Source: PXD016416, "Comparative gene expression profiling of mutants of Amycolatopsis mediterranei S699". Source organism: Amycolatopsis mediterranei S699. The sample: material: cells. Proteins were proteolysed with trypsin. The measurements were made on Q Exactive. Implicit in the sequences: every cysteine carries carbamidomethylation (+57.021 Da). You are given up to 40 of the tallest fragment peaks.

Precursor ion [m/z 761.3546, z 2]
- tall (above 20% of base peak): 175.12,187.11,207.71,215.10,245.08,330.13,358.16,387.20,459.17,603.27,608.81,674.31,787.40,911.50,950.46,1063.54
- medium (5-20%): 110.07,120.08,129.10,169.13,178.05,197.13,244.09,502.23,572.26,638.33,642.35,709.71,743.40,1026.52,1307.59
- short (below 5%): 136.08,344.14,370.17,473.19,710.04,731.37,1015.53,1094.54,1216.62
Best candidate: DVDELYLATDPDR 99%
Mods: none
Elemental formula: C65H100N16O26
Calculated monoisotopic mass: 1520.6995 Da
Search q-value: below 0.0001
Taxon: Amycolatopsis mediterranei
Stretches of unproven order: D1-V2, P11-D12
Fragment assignments: 175.12: y1, 387.20: y3, 502.23: y4, 603.27: y5, 674.31: y6, 787.40: y7, 950.46: y8, 1063.54: y9, 215.10: b2, 330.13: b3, 459.17: b4, 572.26: b5, 370.17: y3-17, 187.11: a2, 245.08: int. DE, 344.14: int. VDE, 358.16: int. DEL, 136.08: imm. Y